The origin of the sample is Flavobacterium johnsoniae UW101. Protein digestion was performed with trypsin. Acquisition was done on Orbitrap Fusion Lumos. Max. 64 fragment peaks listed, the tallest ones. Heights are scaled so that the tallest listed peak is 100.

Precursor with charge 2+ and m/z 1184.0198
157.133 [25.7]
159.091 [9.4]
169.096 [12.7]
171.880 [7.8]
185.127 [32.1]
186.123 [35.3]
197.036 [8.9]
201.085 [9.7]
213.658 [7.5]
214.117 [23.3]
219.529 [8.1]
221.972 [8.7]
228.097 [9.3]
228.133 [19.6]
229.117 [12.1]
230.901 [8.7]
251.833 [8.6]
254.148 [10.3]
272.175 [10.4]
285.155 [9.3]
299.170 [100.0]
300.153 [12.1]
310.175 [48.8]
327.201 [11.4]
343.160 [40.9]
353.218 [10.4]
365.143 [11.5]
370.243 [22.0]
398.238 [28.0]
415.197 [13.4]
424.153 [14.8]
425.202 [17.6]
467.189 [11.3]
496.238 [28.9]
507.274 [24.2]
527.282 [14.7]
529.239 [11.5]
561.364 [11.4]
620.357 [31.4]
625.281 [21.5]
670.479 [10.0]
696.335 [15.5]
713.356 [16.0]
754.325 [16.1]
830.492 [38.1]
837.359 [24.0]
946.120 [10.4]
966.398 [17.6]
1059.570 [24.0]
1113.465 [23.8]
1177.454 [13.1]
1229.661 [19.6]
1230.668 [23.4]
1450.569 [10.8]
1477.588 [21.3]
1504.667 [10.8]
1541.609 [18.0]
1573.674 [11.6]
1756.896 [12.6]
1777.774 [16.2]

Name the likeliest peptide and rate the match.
{"ALNVEWISNYFEM(+15.99)EEADYK": 0.99}

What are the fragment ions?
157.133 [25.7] a2+
159.091 [9.4] W immonium
169.096 [12.7] unassigned
171.880 [7.8] unassigned
185.127 [32.1] b2+
186.123 [35.3] unassigned
197.036 [8.9] unassigned
201.085 [9.7] unassigned
213.658 [7.5] unassigned
214.117 [23.3] unassigned
219.529 [8.1] unassigned
221.972 [8.7] unassigned
228.097 [9.3] unassigned
228.133 [19.6] unassigned
229.117 [12.1] unassigned
230.901 [8.7] unassigned
251.833 [8.6] unassigned
254.148 [10.3] unassigned
272.175 [10.4] unassigned
285.155 [9.3] unassigned
299.170 [100.0] b3+
300.153 [12.1] unassigned
310.175 [48.8] y2+
327.201 [11.4] internal-LNV
343.160 [40.9] internal-NVE
353.218 [10.4] unassigned
365.143 [11.5] internal-SNY
370.243 [22.0] a4+
398.238 [28.0] b4+
415.197 [13.4] internal-VEW
424.153 [14.8] internal-FEM(+15.99)
425.202 [17.6] y3+
467.189 [11.3] unassigned
496.238 [28.9] y4+
507.274 [24.2] unassigned
527.282 [14.7] b5+
529.239 [11.5] internal-NVEW
561.364 [11.4] unassigned
620.357 [31.4] unassigned
625.281 [21.5] y5+
670.479 [10.0] unassigned
696.335 [15.5] b6-NH3+
713.356 [16.0] b6+
754.325 [16.1] y6+
830.492 [38.1] unassigned
837.359 [24.0] y7-CH4SO+
946.120 [10.4] unassigned
966.398 [17.6] y8-CH4SO+
1059.570 [24.0] unassigned
1113.465 [23.8] y9-CH4SO+
1177.454 [13.1] y9+
1229.661 [19.6] unassigned
1230.668 [23.4] unassigned
1450.569 [10.8] unassigned
1477.588 [21.3] unassigned
1504.667 [10.8] unassigned
1541.609 [18.0] y12+
1573.674 [11.6] unassigned
1756.896 [12.6] unassigned
1777.774 [16.2] unassigned

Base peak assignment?
Assignment for m/z 299.170: b3+, i.e. the first 3 residues (ALN), charge 1+.